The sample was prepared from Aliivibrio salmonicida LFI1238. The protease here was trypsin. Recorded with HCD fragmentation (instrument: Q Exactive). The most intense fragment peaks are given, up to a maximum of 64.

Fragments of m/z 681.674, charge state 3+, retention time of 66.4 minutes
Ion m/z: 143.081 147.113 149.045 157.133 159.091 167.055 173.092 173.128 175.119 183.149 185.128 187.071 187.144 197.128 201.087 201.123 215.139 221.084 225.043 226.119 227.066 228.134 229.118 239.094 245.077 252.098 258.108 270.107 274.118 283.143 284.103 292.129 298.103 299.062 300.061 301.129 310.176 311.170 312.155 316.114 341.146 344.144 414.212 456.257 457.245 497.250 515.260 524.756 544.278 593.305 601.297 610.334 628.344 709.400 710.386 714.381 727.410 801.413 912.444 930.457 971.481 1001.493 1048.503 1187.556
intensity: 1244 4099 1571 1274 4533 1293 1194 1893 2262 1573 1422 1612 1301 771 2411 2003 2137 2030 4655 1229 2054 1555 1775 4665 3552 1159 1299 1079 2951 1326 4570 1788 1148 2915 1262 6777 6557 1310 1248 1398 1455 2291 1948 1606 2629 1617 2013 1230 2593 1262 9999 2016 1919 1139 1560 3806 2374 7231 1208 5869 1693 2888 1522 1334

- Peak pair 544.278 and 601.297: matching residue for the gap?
  The gap amounts to 57.019; the matching residue is glycine (G) at residue mass 57.021.

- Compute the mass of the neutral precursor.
  The value is 2042.000 Da, the product of (m/z − 1.00728) and 3.

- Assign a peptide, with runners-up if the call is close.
  WNITLVEDAAESLGSFYK (confidence 99%)

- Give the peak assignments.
  601.30 y5 | 801.41 y7 | 301.13 b2 | 310.18 y2 | 930.46 y8 | 284.10 b2-NH3 | 159.09 Imm-W | 147.11 y1 | 714.38 y6 | 245.08 internal ED | 274.12 internal GSF-H2O | 1001.49 y9 | 457.25 y3 | 544.28 y4 | 201.09 internal AE | 727.41 b6 | 344.14 internal VED | 215.14 internal IT | 227.07 internal ED-H2O | 610.33 b5-H2O | 515.26 b4 | 201.12 internal SL | 414.21 b3 | 628.34 b5 | 173.13 internal SL-CO | 292.13 internal GSF | 229.12 internal VE | 971.48 b8 | 497.25 b4-H2O | 187.07 internal DA | 710.39 b6-NH3 | 228.13 internal NI | 316.11 internal EDA | 1187.56 y11 | 187.14 internal IT-CO | 258.11 internal DAA | 143.08 internal AA | 912.44 y8-H2O | 173.09 internal AE-CO | 298.10 internal EDA-H2O | 709.40 b6-H2O | 197.13 internal IT-H2O